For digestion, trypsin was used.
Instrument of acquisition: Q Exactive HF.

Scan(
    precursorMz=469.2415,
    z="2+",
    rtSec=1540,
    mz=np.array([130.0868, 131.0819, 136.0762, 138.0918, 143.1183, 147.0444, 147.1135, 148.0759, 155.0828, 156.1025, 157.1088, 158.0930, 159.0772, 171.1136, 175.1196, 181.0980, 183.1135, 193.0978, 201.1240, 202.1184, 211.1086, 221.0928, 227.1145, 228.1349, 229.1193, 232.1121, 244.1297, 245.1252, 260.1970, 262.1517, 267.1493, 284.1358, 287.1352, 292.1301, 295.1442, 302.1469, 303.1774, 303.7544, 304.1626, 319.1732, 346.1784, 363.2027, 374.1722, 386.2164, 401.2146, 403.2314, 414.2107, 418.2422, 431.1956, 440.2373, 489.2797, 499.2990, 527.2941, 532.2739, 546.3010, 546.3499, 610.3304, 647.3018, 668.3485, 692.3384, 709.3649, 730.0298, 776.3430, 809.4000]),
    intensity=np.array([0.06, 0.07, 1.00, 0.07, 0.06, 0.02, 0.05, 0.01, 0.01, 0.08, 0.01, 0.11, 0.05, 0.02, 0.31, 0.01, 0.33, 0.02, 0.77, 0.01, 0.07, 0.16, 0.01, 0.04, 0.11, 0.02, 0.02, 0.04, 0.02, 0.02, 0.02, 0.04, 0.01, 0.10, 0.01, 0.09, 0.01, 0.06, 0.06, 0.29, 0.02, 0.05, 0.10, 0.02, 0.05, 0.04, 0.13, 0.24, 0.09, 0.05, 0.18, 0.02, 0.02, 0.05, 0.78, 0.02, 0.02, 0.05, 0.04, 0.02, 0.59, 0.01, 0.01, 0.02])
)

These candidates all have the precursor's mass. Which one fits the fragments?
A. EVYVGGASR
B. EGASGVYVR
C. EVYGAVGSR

Best fit: C
Counting the matched b and y ions gives 5 for A, 1 for B and 8 for C.

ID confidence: 99%
Peak identities:
136.08,Imm-Y
143.12,internal AV-CO
157.11,y1-H2O
158.09,y1-NH3
171.11,internal AV
175.12,y1
193.10,internal YG-CO
201.12,a2
211.11,b2-H2O
221.09,internal YG
228.13,internal GAV
229.12,b2
244.13,internal VGS
245.13,y2-NH3
262.15,y2
292.13,internal YGA
302.15,y3-NH3
319.17,y3
346.18,y7-H2O++
374.17,b3-H2O
401.21,y4-NH3
418.24,y4
431.20,b4-H2O
489.28,y5
546.30,y6
692.34,y7-NH3
709.36,y7